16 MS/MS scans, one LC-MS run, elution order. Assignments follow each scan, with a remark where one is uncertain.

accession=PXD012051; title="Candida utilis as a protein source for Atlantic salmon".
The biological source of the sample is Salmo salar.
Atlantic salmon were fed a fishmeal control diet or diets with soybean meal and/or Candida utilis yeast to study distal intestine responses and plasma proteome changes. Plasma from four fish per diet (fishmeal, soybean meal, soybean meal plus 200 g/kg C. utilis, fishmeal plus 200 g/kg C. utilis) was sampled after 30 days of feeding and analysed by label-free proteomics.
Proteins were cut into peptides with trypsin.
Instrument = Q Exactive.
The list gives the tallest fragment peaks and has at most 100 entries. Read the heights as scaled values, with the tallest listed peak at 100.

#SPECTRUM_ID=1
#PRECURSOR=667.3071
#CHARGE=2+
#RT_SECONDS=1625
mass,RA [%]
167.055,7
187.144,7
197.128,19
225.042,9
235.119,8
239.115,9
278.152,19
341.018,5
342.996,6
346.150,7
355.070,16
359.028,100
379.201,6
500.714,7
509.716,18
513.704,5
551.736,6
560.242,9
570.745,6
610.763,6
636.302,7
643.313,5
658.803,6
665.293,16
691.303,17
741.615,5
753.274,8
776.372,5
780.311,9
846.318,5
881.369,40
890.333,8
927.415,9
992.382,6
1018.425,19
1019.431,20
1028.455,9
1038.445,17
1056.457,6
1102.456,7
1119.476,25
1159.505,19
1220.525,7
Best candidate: LTTHTDTYTMK, carrying a sodium ion in place of a proton (+21.982 Da) at an undetermined site [0.90]
Neutral mass: 1332.600 Da
Annotation: 881.369 = y7, 1119.476 = y9, 1019.431 = y8 13C, 1018.425 = y8, 278.152 = y2, 197.128 = b2-H2O, 509.716 = y8^2, 1038.445 = b9-H2O, 691.303 = b6, 239.115 = internal TH, 780.311 = y6, 560.242 = y9^2, 1102.456 = y9-NH3, 187.144 = a2, 500.714 = y8-H2O^2, 1220.525 = y10, 346.150 = b6^2, 551.736 = y9-NH3^2, 610.763 = y10^2, 379.201 = y3, 1056.457 = b9, 658.803 = prec-NH3^2, 643.313 = y5

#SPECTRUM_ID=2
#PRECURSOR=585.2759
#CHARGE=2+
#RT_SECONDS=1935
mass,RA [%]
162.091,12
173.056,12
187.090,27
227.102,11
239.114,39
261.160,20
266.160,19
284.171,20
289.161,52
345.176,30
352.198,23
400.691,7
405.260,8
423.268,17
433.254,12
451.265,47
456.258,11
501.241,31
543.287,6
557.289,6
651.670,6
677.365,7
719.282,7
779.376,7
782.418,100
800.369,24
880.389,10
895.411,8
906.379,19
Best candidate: HTIVPESTDGN [0.85]; or another sequence or form [0.15]
Monoisotopic mass: 1168.5360 Da; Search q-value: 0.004; Neutral mass: 1168.537 Da
Annotation: 451.265 = b4, 239.114 = b2, 352.198 = b3, 423.268 = a4, 433.254 = b4-H2O, 173.056 = y2-NH3, 677.365 = b6, 719.282 = y7

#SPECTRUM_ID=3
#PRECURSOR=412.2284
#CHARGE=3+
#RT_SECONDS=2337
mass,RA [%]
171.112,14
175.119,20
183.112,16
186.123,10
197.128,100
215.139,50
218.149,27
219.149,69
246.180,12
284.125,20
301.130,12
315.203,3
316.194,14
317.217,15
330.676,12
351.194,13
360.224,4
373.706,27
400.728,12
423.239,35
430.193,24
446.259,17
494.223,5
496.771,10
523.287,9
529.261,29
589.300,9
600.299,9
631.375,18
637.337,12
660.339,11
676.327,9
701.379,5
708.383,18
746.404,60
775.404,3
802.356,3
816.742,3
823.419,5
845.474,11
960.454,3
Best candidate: EIFVDK(cam)EVAK [0.75]; or another sequence or form [0.25]
Neutral mass: 1233.663 Da
Annotation: 746.404 = y6, 215.139 = a2, 423.239 = y7^2, 529.261 = internal VDK(cam)E, 218.149 = y2, 373.706 = y6^2, 430.193 = internal DK(cam)E, 631.375 = y5, 446.259 = y4, 317.217 = y3, 316.194 = y5^2, 845.474 = y7, 496.771 = y8^2, 360.224 = internal IFV

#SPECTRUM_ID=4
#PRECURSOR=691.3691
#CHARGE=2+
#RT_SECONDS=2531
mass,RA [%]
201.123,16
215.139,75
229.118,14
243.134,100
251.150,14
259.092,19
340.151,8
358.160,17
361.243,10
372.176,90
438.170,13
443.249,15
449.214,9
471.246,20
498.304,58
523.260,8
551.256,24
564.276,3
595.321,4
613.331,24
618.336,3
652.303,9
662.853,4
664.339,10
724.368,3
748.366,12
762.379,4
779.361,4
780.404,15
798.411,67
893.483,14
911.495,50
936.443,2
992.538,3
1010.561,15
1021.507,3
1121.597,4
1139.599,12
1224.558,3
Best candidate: LEEVIGQN(deam)HITK [0.99]
Monoisotopic mass: 1380.7249 Da; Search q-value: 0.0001; Neutral mass: 1380.724 Da
Annotation: 243.134 = b2, 372.176 = b3, 215.139 = a2, 798.411 = y7, 498.304 = y4, 911.495 = y8, 613.331 = y5, 471.246 = b4, 259.092 = internal EE, 358.160 = internal EEV, 201.123 = internal EV-CO, 1010.561 = y9, 780.404 = y7-H2O, 443.249 = a4, 229.118 = internal EV, 251.150 = internal HI, 893.483 = y8-H2O, 1139.599 = y10, 361.243 = y3, 340.151 = internal EEV-H2O, 1121.597 = y10-H2O, 595.321 = y5-H2O, 724.368 = y6-NH3

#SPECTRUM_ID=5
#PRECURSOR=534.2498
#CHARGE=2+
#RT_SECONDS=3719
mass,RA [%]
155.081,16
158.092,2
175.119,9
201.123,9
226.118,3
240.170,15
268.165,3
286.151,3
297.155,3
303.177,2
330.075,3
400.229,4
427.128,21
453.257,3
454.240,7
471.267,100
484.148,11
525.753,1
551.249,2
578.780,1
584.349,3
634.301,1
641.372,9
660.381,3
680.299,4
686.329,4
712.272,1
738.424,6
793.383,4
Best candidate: C(pyrocam)ADPGIPAGAR [0.70]; or another sequence or form [0.30]
Neutral mass: 1066.485 Da
Annotation: 471.267 = y5, 427.128 = b4, 155.081 = internal PG, 484.148 = b5, 175.119 = y1, 641.372 = y7, 454.240 = y5-NH3, 738.424 = y8, 268.165 = internal PGI, 297.155 = internal PAGA, 584.349 = y6, 226.118 = internal PAG, 286.151 = y3-NH3, 330.075 = b3, 158.092 = y1-NH3, 303.177 = y3

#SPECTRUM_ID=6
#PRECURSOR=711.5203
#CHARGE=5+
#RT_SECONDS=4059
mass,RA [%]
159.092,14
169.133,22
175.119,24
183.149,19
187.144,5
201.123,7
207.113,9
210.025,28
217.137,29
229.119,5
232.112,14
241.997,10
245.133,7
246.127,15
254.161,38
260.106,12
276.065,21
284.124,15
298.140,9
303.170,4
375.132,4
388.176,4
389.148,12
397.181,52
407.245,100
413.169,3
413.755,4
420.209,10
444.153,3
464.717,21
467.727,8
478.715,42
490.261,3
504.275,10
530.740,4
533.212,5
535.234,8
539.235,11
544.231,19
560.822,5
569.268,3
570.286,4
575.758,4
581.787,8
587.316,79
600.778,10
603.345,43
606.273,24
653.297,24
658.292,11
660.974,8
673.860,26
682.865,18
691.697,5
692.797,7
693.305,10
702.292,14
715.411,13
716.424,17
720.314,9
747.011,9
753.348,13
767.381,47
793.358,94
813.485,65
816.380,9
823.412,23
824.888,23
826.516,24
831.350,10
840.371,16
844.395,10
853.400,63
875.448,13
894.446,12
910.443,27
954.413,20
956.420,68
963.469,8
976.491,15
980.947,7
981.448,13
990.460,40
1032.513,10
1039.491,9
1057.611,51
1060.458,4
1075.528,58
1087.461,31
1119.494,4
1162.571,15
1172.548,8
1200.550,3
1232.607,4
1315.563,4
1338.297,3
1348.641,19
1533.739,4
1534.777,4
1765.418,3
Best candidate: RPHETGDYMLDC(cam)VC(cam)LGN(deam)GKGEWTC(cam)KPVSER isolated at M+1 [0.90]
Monoisotopic mass: 3551.5690 Da; Neutral mass: 3552.565 Da (M+1 peak)
Annotation: 793.358 = b7, 587.316 = y5, 956.420 = b8, 853.400 = y15^2, 397.181 = b7^2, 767.381 = y13^2, 478.715 = b8^2, 254.161 = b2, 1087.461 = b9, 217.137 = internal ML-CO, 175.119 = y1, 824.888 = y14^2, 276.065 = internal DC(cam), 544.231 = b9^2, 1348.641 = y11, 1162.571 = y9, 976.491 = y8, 232.112 = internal C(cam)V-CO, 159.092 = Imm-W, 875.448 = y7, 715.411 = y6, 981.448 = y17-NH3^2, 260.106 = internal C(cam)V, 389.148 = internal LDC(cam), 658.292 = b11^2, 844.395 = y15-H2O^2, 600.778 = b10^2, 816.380 = y14-NH3^2, 1039.491 = y18^2, 535.234 = b9-H2O^2, 581.787 = y9^2, 1172.548 = a10, 201.123 = internal LD-CO, 245.133 = internal ML, 980.947 = y17-H2O^2, 229.119 = internal LD, 1119.494 = y19^2, 388.176 = b7-H2O^2, 375.132 = internal DC(cam)V, 570.286 = y5-NH3, 1533.739 = y13, 1315.563 = b11, 1200.550 = b10, 569.268 = y15^3, 490.261 = y4

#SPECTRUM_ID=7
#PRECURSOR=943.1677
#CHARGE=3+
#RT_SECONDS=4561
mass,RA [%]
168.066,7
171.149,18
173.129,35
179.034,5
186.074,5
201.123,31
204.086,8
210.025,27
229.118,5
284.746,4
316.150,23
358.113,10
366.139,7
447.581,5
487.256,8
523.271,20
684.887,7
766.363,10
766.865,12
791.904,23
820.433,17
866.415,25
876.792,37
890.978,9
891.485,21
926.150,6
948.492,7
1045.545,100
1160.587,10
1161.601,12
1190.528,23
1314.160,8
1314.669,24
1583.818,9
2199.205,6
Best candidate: VVPEGIRTEELSGGKLDPQGLYGPASR isolated at M+2 [0.60]; or another sequence or form [0.40]
Neutral mass: 2826.481 Da (M+2 peak)
Annotation: 1045.545 = y10, 1314.669 = y25^2 13C, 891.485 = b17^2 13C, 523.271 = y10^2, 171.149 = a2, 820.433 = y8, 1161.601 = b22-NH3^2, 1160.587 = y11, 890.978 = b17^2, 487.256 = y5, 1314.160 = y25^2, 948.492 = y9

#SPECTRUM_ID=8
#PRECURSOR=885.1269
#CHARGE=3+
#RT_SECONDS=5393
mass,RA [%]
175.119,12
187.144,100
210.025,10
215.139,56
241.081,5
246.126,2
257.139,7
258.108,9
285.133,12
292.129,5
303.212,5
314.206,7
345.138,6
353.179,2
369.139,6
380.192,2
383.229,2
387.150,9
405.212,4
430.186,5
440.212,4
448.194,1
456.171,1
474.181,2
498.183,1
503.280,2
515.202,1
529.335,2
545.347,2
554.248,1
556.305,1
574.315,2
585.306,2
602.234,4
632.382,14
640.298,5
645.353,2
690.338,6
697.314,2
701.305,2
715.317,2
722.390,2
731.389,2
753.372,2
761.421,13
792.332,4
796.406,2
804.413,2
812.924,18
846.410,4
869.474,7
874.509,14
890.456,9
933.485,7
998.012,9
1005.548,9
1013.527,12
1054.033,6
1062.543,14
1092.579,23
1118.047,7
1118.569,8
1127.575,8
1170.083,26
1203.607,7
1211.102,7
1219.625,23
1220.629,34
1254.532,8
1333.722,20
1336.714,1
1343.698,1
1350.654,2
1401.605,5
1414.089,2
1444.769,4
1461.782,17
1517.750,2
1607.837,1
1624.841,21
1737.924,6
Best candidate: TIVSQEEQIYQLQSMLESNKKR isolated at M+1 [0.99]
Monoisotopic mass: 2651.3589 Da; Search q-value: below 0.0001; Neutral mass: 2652.359 Da (M+1 peak)
Annotation: 187.144 = a2, 215.139 = b2, 1220.629 = y10, 1170.083 = y19^2, 1219.625 = y20^2, 1092.579 = y9, 1624.841 = y13, 1333.722 = y11, 812.924 = y13^2, 1461.782 = y12, 1062.543 = y17^2, 632.382 = y5, 874.509 = y7, 761.421 = y6, 175.119 = y1, 258.108 = internal QE, 1005.548 = y8, 387.150 = internal QEE, 998.012 = y16^2, 869.474 = y14^2, 1211.102 = y20-NH3^2, 1203.607 = y10-NH3, 933.485 = y15^2, 1118.047 = y18-NH3^2, 314.206 = b3, 369.139 = internal QEE-H2O, 1054.033 = y17-NH3^2, 345.138 = internal SQE, 1737.924 = y14, 292.129 = internal YQ, 303.212 = y2, 1444.769 = y12-NH3, 405.212 = internal QIY, 731.389 = y12^2, 545.347 = y4, 474.181 = internal SQEE, 804.413 = y13-NH3^2, 383.229 = b4-H2O, 722.390 = y12-H2O^2, 503.280 = y8^2, 1607.837 = y13-NH3

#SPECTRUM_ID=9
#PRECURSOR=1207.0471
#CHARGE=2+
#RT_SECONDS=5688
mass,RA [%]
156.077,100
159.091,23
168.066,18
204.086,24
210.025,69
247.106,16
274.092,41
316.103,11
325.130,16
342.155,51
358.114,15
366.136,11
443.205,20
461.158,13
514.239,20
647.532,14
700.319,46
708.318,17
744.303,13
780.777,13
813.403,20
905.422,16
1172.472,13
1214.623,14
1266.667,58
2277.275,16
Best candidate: YTEKDAGESGYDNGIIWATWH [0.90]
Monoisotopic mass: 2412.0659 Da; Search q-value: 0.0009; Neutral mass: 2412.080 Da
Annotation: 156.077 = y1, 342.155 = y2, 700.319 = y5, 159.091 = Imm-W, 813.403 = y6, 443.205 = y3, 514.239 = y4, 708.318 = b6, 247.106 = b2-H2O, 744.303 = b14^2

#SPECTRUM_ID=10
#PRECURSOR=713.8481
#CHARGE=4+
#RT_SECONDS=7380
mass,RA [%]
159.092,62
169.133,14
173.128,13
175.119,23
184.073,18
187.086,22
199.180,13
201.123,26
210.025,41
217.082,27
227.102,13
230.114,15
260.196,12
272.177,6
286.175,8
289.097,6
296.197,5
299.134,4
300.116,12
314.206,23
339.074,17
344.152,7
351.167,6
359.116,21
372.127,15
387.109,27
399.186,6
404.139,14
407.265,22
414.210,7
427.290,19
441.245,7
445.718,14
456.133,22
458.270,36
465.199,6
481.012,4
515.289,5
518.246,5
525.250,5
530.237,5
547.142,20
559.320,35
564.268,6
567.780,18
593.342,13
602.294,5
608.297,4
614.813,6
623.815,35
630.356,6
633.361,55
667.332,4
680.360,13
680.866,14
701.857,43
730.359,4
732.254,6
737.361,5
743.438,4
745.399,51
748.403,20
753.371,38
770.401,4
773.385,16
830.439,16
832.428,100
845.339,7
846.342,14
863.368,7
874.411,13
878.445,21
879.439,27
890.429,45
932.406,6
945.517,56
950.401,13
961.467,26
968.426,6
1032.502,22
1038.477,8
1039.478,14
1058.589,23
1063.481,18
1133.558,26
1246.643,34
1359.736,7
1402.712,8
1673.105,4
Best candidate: SETC(cam)QGSIVTQNWILTAAHC(cam)FSAIR isolated at M+2 [0.98]
Monoisotopic mass: 2849.3589 Da; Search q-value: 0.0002; Neutral mass: 2851.363 Da (M+2 peak)
Annotation: 159.092 = Imm-W, 890.429 = y7, 753.371 = y6, 623.815 = y11^2, 1246.643 = y11, 217.082 = b2, 1133.558 = y10, 961.467 = y8, 175.119 = y1, 314.206 = internal IVT, 1032.502 = y9, 1063.481 = b10, 830.439 = y14^2, 445.718 = y7^2, 680.866 = y12^2 13C, 846.342 = b8-NH3, 593.342 = y5, 680.360 = y12^2, 300.116 = b3-H2O, 286.175 = internal LTA, 845.339 = b8-H2O, 1359.736 = y12, 863.368 = b8, 614.813 = y11-H2O^2, 732.254 = b7-H2O, 296.197 = internal IVT-H2O, 530.237 = internal TQNW

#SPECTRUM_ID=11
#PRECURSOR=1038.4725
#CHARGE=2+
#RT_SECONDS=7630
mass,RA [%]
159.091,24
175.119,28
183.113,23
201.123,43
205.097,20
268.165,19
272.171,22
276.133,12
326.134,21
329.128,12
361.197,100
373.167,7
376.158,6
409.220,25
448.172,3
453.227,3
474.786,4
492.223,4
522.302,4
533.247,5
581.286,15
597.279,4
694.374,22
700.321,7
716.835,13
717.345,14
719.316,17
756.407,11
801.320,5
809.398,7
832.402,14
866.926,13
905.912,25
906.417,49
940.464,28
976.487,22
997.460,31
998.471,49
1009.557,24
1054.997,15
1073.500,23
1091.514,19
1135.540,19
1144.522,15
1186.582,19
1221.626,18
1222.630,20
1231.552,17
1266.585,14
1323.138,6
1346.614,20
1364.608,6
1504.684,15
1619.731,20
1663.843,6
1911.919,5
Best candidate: no reliable match
Neutral mass: 2074.930 Da

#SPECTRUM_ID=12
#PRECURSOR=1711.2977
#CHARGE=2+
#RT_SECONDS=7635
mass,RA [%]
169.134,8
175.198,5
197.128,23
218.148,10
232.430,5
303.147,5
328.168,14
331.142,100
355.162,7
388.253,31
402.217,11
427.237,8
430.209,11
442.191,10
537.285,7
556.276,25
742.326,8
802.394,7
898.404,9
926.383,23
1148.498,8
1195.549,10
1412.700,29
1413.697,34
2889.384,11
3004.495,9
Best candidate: C(cam)GLVPVMVEQYDADLC(cam)SAPGEASSYYAVAVAK isolated at M+1 [0.60]; or another sequence or form [0.40]
Neutral mass: 3420.581 Da (M+1 peak)
Annotation: 331.142 = b3, 1413.697 = y14 13C, 388.253 = y4, 1412.700 = y14, 556.276 = internal PVMVE, 197.128 = internal VP, 328.168 = internal PVM, 402.217 = a4, 430.209 = b4, 442.191 = internal PGEAS, 218.148 = y2, 169.134 = internal VP-CO, 427.237 = internal VPVM, 303.147 = a3

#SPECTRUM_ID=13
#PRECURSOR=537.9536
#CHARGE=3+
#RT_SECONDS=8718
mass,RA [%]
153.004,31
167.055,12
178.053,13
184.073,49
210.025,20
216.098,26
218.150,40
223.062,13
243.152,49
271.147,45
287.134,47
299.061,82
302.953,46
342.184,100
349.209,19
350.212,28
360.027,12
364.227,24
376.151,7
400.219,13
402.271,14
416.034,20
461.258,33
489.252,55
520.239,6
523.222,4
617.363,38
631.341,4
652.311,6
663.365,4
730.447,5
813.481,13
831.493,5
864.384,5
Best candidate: (+26)-LMAFYETISQAIKA [0.90]
Monoisotopic mass: 1610.8378 Da; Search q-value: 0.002; Neutral mass: 1610.839 Da
Annotation: 342.184 = b3, 489.252 = b4, 243.152 = a2, 287.134 = internal SQA, 271.147 = b2, 218.150 = y2, 617.363 = y6, 461.258 = a4, 216.098 = internal SQ, 402.271 = y4, 400.219 = internal ISQA, 813.481 = y8-H2O, 652.311 = b5, 730.447 = y7, 831.493 = y8

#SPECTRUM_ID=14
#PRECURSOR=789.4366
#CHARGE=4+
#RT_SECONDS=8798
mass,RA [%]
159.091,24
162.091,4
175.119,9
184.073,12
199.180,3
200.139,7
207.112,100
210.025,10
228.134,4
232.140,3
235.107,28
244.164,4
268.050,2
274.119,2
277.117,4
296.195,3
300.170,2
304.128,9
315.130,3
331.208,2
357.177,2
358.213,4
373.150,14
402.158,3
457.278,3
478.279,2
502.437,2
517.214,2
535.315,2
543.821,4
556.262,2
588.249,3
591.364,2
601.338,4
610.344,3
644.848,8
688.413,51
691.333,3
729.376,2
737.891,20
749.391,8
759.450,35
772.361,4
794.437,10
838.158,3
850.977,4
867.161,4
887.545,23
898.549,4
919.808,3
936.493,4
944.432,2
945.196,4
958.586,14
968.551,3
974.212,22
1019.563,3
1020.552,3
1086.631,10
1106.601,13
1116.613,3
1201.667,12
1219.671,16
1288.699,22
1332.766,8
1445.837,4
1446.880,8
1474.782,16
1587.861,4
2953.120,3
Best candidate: SFSSFSALRPFLIILWSDQAKAPLFVGR isolated at M+1 [0.99]
Monoisotopic mass: 3152.7175 Da; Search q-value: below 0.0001; Neutral mass: 3153.717 Da (M+1 peak)
Annotation: 207.112 = a2, 688.413 = y6, 759.450 = y7, 235.107 = b2, 159.091 = Imm-W, 887.545 = y8, 1288.699 = y12, 737.891 = y13^2, 1474.782 = y13, 958.586 = y9, 1201.667 = y11, 794.437 = y14^2, 1086.631 = y10, 304.128 = b3-H2O, 175.119 = y1, 644.848 = y12^2, 200.139 = internal AK, 358.213 = internal PFL, 850.977 = y15^2, 543.821 = y10^2, 601.338 = y11^2, 1587.861 = y14, 232.140 = y2, 315.130 = internal DQA, 457.278 = internal PLFV, 402.158 = internal SDQA, 729.376 = y13-NH3^2, 591.364 = y5, 478.279 = y4, 535.315 = y10-NH3^2, 274.119 = internal WS, 300.170 = internal LW, 331.208 = y3

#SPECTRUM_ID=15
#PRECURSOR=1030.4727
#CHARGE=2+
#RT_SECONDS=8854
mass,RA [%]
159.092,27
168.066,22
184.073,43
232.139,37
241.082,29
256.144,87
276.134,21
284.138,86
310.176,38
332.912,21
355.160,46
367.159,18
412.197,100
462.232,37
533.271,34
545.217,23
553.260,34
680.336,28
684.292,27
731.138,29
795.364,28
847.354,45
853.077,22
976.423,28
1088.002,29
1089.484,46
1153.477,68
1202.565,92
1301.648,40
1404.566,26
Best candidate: GEC(cam)PWQVLLEYMNEYK isolated at M+1 [0.99]
Monoisotopic mass: 2057.9227 Da; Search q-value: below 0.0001; Neutral mass: 2058.931 Da (M+1 peak)
Annotation: 412.197 = internal PWQ, 1202.565 = y9, 1089.484 = y8, 847.354 = y6, 1301.648 = y10, 310.176 = y2, 553.260 = y4, 976.423 = y7, 684.292 = y5, 159.092 = Imm-W

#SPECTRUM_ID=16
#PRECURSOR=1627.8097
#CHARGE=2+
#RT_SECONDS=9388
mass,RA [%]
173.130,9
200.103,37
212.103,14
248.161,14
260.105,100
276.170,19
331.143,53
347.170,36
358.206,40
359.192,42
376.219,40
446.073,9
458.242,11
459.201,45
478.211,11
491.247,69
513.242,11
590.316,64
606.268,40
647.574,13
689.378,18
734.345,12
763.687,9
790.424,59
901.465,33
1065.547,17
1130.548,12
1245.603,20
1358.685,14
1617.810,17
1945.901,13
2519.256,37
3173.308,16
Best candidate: MQAQFKPLADDLQAQMEQLFQTVVDQTK isolated at M+3 [0.75]; or MQAQFKPLADDLQAQMEQ(deam)LFQTVVDQTK isolated at M+2 [0.20]
The extra dalton could be deamidation or an isotope peak.
Neutral mass: 3253.605 Da (M+3 peak)
Annotation for the leading candidate: 260.105 = b2, 491.247 = y4, 590.316 = y5, 790.424 = y7, 331.143 = b3, 459.201 = b4, 359.192 = y3-NH3, 358.206 = y3-H2O, 376.219 = y3, 606.268 = b5, 200.103 = internal QA, 347.170 = internal AQF, 901.465 = y8-NH3, 1245.603 = b11, 276.170 = internal FK, 689.378 = y6, 1065.547 = y9, 1617.810 = prec-NH3^2, 248.161 = y2, 1358.685 = b12, 1945.901 = b17, 1130.548 = b10